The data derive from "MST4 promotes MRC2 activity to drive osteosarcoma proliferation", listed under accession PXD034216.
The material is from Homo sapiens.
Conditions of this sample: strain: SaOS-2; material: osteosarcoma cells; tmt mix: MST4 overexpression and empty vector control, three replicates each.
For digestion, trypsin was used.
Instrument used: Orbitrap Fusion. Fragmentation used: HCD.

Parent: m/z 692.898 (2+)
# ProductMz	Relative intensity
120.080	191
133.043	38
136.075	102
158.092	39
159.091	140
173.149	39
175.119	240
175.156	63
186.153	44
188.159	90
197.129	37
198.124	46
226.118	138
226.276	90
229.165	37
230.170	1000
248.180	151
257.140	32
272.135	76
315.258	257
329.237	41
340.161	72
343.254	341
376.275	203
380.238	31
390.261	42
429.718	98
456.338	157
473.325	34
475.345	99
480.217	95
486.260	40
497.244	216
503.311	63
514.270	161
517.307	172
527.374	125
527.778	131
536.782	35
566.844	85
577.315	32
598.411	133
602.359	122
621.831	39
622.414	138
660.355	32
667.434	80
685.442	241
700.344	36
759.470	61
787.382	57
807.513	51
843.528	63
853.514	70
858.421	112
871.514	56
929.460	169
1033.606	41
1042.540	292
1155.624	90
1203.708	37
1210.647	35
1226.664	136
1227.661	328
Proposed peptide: (tmt)-ILAASWPQNR (0.99)
Modified residues: a TMT 6/10/11-plex tag on the N-terminus
Share of listed intensity explained: 59%
Cleavages seen: 7 of 9
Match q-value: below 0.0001
Protein: DNA repair protein complementing XP-C cells (XPC, Q01831)
Measured neutral mass: 1383.781 Da
Residues the ladder does not order: P7-N9
Labelled peaks: [(158.092, "y1-NH3"), (159.091, "W immonium"), (175.119, "y1"), (198.124, "internal PQ-CO"), (226.118, "internal PQ"), (230.170, "tag ion"), (272.135, "y2-NH3"), (315.258, "a1"), (340.161, "internal PQN"), (343.254, "b1"), (429.718, "y7^2+"), (456.338, "b2"), (497.244, "y4-NH3"), (514.270, "y4"), (527.374, "b3"), (598.411, "b4"), (667.434, "b5-H2O"), (685.442, "b5"), (700.344, "y5"), (787.382, "y6"), (843.528, "a6"), (853.514, "b6-H2O"), (858.421, "y7"), (871.514, "b6"), (929.460, "y8"), (1042.540, "y9")]